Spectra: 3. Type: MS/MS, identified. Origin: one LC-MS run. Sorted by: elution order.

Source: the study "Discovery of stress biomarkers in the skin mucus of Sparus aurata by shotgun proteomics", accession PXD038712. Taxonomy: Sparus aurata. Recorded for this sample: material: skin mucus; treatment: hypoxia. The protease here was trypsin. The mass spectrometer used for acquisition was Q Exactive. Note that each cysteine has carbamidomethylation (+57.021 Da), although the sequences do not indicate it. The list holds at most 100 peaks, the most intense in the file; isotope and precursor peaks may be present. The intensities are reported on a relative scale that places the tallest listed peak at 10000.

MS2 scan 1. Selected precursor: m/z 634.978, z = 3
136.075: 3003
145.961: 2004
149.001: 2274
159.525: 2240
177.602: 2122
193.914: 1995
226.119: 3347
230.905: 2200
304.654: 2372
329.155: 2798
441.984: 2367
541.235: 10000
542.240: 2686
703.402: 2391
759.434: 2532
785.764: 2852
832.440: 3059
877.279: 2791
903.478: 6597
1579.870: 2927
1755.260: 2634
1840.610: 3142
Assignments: 329.155 is b3+, 541.235 is b5+, 542.240 is b5+ M+1, 703.402 is y6+, 832.440 is y7+, 903.478 is y8+
Peptide call: GRDPDPQSFAEDSQLLK
Reliability: very likely, 90%
Alternatives: none
Intensity explained: 40%; Bond coverage: 5 of 16; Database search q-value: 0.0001; Measured neutral mass: 1901.912 Da

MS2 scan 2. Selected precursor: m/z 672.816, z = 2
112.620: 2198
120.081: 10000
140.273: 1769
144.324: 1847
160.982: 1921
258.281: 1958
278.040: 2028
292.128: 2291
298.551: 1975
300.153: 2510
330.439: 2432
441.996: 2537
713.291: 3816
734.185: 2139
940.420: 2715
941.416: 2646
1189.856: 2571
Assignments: 120.081 is F immonium, 292.128 is b3+, 713.291 is y5+, 940.420 is y7+, 941.416 is y7+ M+1
Peptide call: SGFLNIDEYMR
Reliability: very likely, 90%
Alternatives: none
Intensity explained: 45%; Bond coverage: 3 of 10; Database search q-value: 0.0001; Measured neutral mass: 1343.617 Da

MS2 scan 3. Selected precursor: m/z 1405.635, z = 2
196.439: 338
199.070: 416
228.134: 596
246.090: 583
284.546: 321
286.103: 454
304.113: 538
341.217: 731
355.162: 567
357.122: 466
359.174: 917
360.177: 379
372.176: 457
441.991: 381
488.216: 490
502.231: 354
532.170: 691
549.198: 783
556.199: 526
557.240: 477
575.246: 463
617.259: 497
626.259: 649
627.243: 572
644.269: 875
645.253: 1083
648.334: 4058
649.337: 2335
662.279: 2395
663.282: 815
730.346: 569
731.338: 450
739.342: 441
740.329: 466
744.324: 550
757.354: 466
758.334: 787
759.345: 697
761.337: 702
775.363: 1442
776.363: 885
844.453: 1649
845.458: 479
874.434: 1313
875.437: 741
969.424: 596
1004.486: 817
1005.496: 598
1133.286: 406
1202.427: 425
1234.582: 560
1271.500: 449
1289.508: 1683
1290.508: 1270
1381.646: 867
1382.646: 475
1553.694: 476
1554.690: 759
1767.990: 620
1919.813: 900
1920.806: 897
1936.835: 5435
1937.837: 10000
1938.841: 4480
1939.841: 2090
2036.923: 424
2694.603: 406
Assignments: 228.134 is internal-NI, 246.090 is internal-MN, 286.103 is b3-H2O+, 304.113 is b3+, 341.217 is internal-NIL, 355.162 is internal-PEQ, 359.174 is internal-MNI, 360.177 is internal-MNI M+1, 488.216 is internal-EMNI, 502.231 is internal-PEQF, 532.170 is b5-NH3+, 549.198 is b5+, 556.199 is internal-PGNDGD, 644.269 is b6-H2O+, 645.253 is b6-NH3+, 648.334 is y5+, 649.337 is y5+ M+1, 662.279 is b6+, 663.282 is b6+ M+1, 740.329 is y12-NH3++, 757.354 is b7-H2O+, 758.334 is b7-NH3+, 775.363 is b7+, 776.363 is b7+ M+1, 844.453 is y7+, 845.458 is y7+ M+1, 874.434 is b8+, 875.437 is b8+ M+1, 1004.486 is y8+, 1005.496 is y8+ M+1, 1234.582 is y10+, 1381.646 is y11+, 1382.646 is y11+ M+1, 1553.694 is y13+, 1554.690 is y13+ M+1, 1919.813 is y17-NH3+, 1920.806 is y17-NH3+ M+1, 1936.835 is y17+, 1937.837 is y17+ M+1, 1938.841 is y17+ M+2, 1939.841 is y17+ M+3
Peptide call: SSEMNILVPGNDGDFTECPVPEQFK
Reliability: very likely, 90%
Alternatives: none
Intensity explained: 79%; Bond coverage: 11 of 24; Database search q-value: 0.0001; Measured neutral mass: 2809.255 Da